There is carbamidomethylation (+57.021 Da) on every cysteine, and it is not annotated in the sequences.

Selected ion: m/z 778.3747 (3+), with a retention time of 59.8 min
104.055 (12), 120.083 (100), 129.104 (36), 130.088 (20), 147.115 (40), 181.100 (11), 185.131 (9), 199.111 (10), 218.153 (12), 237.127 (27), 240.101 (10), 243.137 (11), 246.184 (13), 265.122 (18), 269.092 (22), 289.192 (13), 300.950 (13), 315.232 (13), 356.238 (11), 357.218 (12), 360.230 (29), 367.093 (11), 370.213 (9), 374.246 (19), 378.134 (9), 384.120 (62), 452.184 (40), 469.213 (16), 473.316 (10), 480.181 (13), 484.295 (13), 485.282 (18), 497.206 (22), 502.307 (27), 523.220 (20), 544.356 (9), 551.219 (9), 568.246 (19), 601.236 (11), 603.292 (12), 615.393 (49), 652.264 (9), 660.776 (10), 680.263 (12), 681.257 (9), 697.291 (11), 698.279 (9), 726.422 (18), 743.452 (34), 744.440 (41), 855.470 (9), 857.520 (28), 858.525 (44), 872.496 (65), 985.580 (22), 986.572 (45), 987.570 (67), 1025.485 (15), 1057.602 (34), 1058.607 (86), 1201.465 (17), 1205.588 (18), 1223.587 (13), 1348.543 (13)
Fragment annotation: immonium M (104.055); immonium F (120.083); y1-H2O (129.104); y1-NH3 (130.088); y1 (147.115); y2 (246.184); y3-H2O (356.238); y3-NH3 (357.218); internal QLQ (370.213); y3 (374.246); internal FDD (378.134); y8-H2O++ (484.295); y4-NH3 (485.282); y4 (502.307); b10++ (601.236); y5 (615.393); y6-NH3 (726.422); y6 (743.452); y7-NH3 (855.470); y7 (872.496); y8 (985.580); b10 (1201.465); b11 (1348.543)
Best candidate: MKDNSM(ox)TFDDFLEQLQQVK - 65% or M(ox)KDNSMTFDDFLEQLQQVK - 30%
Source protein: Signal recognition particle protein (ffh, A0A1D2K7G6)
Protein positions: 324-342
Species: Brochothrix thermosphacta

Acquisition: Sample conditions: material: bacterial cells; medium: meat simulation medium; time: exponential growth phase. The enzyme used for digestion was trypsin. Recorded with HCD fragmentation (instrument: Q Exactive HF-X).